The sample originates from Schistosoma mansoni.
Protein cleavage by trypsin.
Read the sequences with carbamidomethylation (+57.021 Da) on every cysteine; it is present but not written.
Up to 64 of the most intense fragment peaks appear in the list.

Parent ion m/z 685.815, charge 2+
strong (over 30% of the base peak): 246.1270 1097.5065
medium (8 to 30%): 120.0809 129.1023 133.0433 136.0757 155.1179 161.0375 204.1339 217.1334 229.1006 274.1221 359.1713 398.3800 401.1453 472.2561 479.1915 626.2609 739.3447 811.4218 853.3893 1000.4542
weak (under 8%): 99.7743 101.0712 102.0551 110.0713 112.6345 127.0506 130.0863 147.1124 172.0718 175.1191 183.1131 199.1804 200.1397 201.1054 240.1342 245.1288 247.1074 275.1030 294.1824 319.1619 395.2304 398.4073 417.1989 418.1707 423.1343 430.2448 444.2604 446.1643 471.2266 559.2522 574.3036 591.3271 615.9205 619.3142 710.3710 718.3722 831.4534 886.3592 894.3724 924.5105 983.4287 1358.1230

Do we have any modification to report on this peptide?
None to report.

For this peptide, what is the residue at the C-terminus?
It is lysine (K).

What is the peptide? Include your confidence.
CLPFNLFCDGK, confident, 99%

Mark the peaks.
y1 (147.1124); y2 (204.1339); y3 (319.1619); y4 (479.1915); y5 (626.2609); y6 (739.3447); y7 (853.3893); y8 (1000.4542); y9 (1097.5065); b2 (274.1221); y1-H2O (129.1023); y1-NH3 (130.0863); y8-NH3 (983.4287); a1 (133.0433); a2 (246.1270); int PF-CO (217.1334); int PF (245.1288); int PFN (359.1713); int FCD (423.1343); int LPFN (472.2561); imm(F) (120.0809)

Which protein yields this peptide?
Basement membrane-specific heparan sulfate proteoglycan core protein (A0A5K4FGK9), residues 1758 to 1768 (other genes whose proteins hold it: 4).

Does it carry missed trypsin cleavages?
Zero missed sites.